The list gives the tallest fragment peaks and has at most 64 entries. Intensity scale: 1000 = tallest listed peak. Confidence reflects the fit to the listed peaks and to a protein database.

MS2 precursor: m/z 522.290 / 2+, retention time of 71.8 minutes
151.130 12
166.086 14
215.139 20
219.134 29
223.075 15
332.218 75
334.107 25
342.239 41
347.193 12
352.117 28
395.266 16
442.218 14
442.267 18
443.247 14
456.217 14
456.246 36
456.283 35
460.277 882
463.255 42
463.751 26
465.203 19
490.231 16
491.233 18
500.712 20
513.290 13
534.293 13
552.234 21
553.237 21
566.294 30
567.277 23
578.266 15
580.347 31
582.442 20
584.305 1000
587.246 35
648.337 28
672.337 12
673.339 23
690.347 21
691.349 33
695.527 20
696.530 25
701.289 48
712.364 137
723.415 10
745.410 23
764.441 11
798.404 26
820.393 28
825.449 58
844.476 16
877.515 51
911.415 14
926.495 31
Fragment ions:
- 219.13: y2
- 332.22: y3
- 460.28: y4
- 745.41: y7
- 584.31: b6
- 712.36: b7
- 825.45: b8
- 926.50: b9
- 442.27: y4-H2O
- 443.25: y4-NH3
- 566.29: b6-H2O
- 567.28: b6-NH3
- 513.29: precursor-H2O 2+
- 215.14: internal-IT
- 456.28: internal-LQIT
Peptide matches:
1) GLQDGLQITV: 99%
Mods: none | Chemical formula: C45H78N12O16 | Monoisotopic mass: 1042.5659 Da | Matched intensity: 73% | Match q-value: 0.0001 | Order not shown by the fragments: G1-Q3, D4-L6
Another precursor seems to contribute: NFDLSIEGM(+15.99) [z=2] - y2 223.08, y3 352.12, y4 465.20, b4 490.23, y5 552.23, b6 690.35

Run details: The sample analysed here came from Homo sapiens. The sample: material: CD34-enriched hematopoietic progenitor cells from mobilized blood; clinical group: benign (no hematological malignancy); extract: HLA class I peptides (W6/32 immunoaffinity); method: nano-LC-MS/MS, Orbitrap Fusion Lumos, CID, positive. These peptides were analyzed without prior protease digestion. Fragmented using CID.